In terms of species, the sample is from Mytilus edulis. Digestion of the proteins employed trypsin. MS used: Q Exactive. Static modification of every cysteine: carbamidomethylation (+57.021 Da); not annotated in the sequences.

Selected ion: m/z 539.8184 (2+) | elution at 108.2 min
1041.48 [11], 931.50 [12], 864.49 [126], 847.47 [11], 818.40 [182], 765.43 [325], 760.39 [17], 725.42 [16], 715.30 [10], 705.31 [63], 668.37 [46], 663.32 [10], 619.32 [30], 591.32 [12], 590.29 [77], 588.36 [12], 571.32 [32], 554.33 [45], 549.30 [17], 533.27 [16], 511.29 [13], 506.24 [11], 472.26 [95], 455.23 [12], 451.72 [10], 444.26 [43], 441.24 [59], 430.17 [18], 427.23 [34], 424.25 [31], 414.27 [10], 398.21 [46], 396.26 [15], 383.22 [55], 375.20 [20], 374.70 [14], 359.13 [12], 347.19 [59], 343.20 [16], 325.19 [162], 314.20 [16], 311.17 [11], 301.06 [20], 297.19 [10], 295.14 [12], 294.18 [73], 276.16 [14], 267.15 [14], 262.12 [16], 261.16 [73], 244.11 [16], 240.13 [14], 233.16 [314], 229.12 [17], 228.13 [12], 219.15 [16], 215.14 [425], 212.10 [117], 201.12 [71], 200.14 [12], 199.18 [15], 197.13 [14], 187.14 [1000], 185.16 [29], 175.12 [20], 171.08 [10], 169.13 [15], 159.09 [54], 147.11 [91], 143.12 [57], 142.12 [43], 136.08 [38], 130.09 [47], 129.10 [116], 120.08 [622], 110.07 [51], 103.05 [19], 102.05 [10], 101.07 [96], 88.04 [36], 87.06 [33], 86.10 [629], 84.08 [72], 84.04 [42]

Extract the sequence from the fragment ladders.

The neutral mass of the precursor (m/z 539.8184, 2+) is 1077.622 Da.

With water plus a proton (19.018) as the starting point, the y ladder from the C-terminus reads:
y1 147.11: +128.09 = K
y2 294.18: +147.07 = F
y3 441.24: +147.06 = F
y4 554.33: +113.09 = L/I
y5 668.37: +114.04 = N
y6 765.43: +97.06 = P
y7 864.49: +99.06 = V
Remainder from the last y ion to MH+: 214.14 = a mass that would fit L/I + T

Start at 1.007 (a proton) and follow the b series from the N-terminus:
b2 215.14: +214.13 = a mass that would fit L/I + T
b3 314.20: +99.06 = V

Combined: <gap 214.13>VPNLFFK. These steps give only the mass of each gap. L = Leu or Ile.

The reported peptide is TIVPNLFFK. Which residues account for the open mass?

214.13: TI, 214.132 by calculation
Its calculated mass is 1077.622 Da, and the precursor gives 1077.622.

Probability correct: 0.99
Fragment assignments:
- 84.08: imm. K-NH3
- 86.10: imm. L/I
- 87.06: imm. N
- 120.08: imm. F
- 129.10: y1-H2O
- 130.09: y1-NH3
- 147.11: y1
- 187.14: a2
- 197.13: b2-H2O
- 200.14: NL-CO internal
- 212.10: PN internal
- 215.14: b2
- 228.13: NL internal
- 233.16: LF-CO internal
- 261.16: LF internal
- 267.15: FF-CO internal
- 294.18: y2
- 295.14: FF internal
- 311.17: VPN internal
- 314.20: b3
- 325.19: PNL internal
- 374.70: y6-NH3 2+
- 375.20: NLF internal
- 383.22: y6 2+
- 424.25: IVPN internal
- 441.24: y3
- 472.26: PNLF internal
- 554.33: y4
- 619.32: PNLFF internal
- 668.37: y5
- 765.43: y6
- 847.47: y7-NH3
- 864.49: y7